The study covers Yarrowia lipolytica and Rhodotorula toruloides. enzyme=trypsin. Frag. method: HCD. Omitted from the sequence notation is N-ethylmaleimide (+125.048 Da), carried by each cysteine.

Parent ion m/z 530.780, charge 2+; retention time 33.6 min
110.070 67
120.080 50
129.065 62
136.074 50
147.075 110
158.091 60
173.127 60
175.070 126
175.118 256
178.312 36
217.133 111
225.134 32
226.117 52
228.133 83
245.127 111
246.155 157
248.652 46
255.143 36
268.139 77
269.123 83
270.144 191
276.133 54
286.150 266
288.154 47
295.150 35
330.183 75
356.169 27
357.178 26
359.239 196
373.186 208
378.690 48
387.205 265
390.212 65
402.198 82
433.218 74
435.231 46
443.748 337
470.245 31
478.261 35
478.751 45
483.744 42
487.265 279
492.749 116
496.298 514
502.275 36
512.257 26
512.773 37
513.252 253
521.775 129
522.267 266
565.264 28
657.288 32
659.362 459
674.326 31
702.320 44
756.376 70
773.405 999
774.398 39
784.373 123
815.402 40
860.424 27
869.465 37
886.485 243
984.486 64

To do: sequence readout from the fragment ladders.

Precursor at m/z 530.780 and 2+, hence neutral mass 1059.545 Da.

The y ladder begins at 19.018 (water plus a proton) and is read from the C-terminus:
y1 175.118: +156.100 = R
y2 246.155: +71.037 = A
y3 359.239: +113.084 = L/I
y4 496.298: +137.059 = H
y5 659.362: +163.064 = Y
y6 773.405: +114.043 = N
y7 886.485: +113.080 = L/I
Last y ion to MH+: 174.07 = perhaps S + S

Reading from the N-terminal end, the b series starts at a proton (1.007):
b2 175.070: +174.063 = perhaps S + S
b3 288.154: +113.084 = L/I
b4 402.198: +114.044 = N
b5 565.264: +163.066 = Y
b6 702.320: +137.056 = H
b7 815.402: +113.082 = L/I
Final b -> MH+ less water: 227.14 = a gap consistent with A + R, or L/I + N, or Q + V

Together the steps give [174.063 Da]LNYHLAR, with each open stretch written as its mass. Any L could be I.

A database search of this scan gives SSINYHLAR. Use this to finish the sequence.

The gap of 174.063 is SS, calculated 174.064.
Calculated mass 1059.546 Da; observed 1059.545 Da.

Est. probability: 0.99
Ions assigned:
| m/z | ion |
|---|---|
| 110.070 | immonium H |
| 136.074 | immonium Y |
| 147.075 | a2 |
| 158.091 | y1-NH3 |
| 175.070 | b2 |
| 175.118 | y1 |
| 228.133 | internal IN |
| 246.155 | y2 |
| 248.652 | y4²⁺ |
| 270.144 | b3-H2O |
| 288.154 | b3 |
| 330.183 | y5²⁺ |
| 359.239 | y3 |
| 378.690 | y6-NH3²⁺ |
| 387.205 | y6²⁺ |
| 402.198 | b4 |
| 435.231 | y7-NH3²⁺ |
| 443.748 | y7²⁺ |
| 478.261 | y8-H2O²⁺ |
| 478.751 | y8-NH3²⁺ |
| 487.265 | y8²⁺ |
| 496.298 | y4 |
| 521.775 | precursor-H2O²⁺ |
| 522.267 | precursor-NH3²⁺ |
| 565.264 | b5 |
| 659.362 | y5 |
| 674.326 | a6 |
| 702.320 | b6 |
| 756.376 | y6-NH3 |
| 773.405 | y6 |
| 815.402 | b7 |
| 869.465 | y7-NH3 |
| 886.485 | y7 |